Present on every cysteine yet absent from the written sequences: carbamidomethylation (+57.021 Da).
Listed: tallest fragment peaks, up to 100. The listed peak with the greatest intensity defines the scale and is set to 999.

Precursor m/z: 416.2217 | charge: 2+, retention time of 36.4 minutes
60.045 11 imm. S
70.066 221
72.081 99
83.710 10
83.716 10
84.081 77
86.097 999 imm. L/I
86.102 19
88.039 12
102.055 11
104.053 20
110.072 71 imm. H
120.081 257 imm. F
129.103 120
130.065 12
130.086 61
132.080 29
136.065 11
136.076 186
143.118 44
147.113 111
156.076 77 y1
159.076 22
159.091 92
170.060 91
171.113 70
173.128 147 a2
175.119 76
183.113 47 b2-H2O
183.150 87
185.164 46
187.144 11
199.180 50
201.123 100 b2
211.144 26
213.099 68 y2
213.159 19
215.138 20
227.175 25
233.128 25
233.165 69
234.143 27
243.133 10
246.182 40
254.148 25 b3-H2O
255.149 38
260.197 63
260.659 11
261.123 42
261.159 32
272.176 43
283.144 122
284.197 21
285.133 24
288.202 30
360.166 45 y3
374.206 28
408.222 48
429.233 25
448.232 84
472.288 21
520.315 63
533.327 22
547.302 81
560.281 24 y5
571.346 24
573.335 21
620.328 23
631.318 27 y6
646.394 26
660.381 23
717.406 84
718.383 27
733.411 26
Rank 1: LSASLFGH - possible

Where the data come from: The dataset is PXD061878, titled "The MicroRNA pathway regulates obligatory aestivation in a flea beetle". The specimen is from Psylliodes chrysocephalus. The proteins underwent trypsin digestion. The fragmentation method was HCD, and the measurements were made on Q Exactive.